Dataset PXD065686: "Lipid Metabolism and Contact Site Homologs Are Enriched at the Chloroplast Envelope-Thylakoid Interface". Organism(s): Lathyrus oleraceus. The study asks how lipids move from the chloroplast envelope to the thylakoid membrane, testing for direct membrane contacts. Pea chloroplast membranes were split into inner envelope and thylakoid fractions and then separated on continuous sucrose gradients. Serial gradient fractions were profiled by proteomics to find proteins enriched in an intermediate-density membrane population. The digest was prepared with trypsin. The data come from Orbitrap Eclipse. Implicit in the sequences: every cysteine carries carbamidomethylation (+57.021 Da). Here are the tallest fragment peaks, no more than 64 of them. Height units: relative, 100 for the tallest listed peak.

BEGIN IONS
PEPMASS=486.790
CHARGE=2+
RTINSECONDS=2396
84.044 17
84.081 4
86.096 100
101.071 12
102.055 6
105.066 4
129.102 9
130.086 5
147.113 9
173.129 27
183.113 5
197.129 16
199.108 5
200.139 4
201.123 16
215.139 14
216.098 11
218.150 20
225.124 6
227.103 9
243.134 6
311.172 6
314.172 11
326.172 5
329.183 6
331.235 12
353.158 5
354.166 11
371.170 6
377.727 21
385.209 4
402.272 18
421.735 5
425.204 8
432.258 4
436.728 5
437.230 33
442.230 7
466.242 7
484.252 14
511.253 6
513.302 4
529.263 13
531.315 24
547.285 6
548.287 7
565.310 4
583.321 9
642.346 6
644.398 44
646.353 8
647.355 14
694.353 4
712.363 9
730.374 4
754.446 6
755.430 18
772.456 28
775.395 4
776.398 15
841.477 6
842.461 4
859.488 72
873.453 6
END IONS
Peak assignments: 147.113 -> y1+ | 218.150 -> y2+ | 331.235 -> y3+ | 402.272 -> y4+ | 531.315 -> y5+ | 644.398 -> y6+ | 772.456 -> y7+ | 859.488 -> y8+ | 201.123 -> b2+ | 329.183 -> b3+ | 642.346 -> b6+ | 755.430 -> b7+ | 129.102 -> y1-H2O+ | 130.086 -> y1-NH3+ | 200.139 -> y2-H2O+ | 513.302 -> y5-H2O+ | 754.446 -> y7-H2O+ | 377.727 -> y7-H2O++ | 841.477 -> y8-H2O+ | 842.461 -> y8-NH3+ | 421.735 -> y8-NH3++ | 183.113 -> b2-H2O+ | 311.172 -> b3-H2O+ | 173.129 -> a2+ | 215.139 -> int(LE-CO) | 216.098 -> int(SQ) | 225.124 -> int(LE-H2O) | 243.134 -> int(LE) | 314.172 -> int(LEA) | 385.209 -> int(EAIA) | 442.230 -> int(QLEA) | 84.044 -> imm. E-H2O | 84.081 -> imm. K-NH3 | 86.096 -> imm. L/I | 101.071 -> imm. Q | 102.055 -> imm. E
Best match: ISQLEAIAK [99%]
Mods: none
Theoretical neutral mass: 971.5651 Da
Explained intensity: 70%
Bond coverage: 8 of 8
Protein: Aldehyde dehydrogenase (KIW84_071226, A0A9D4ZSW1)
Protein's organism: Pisum sativum
Neutral mass: 971.565 Da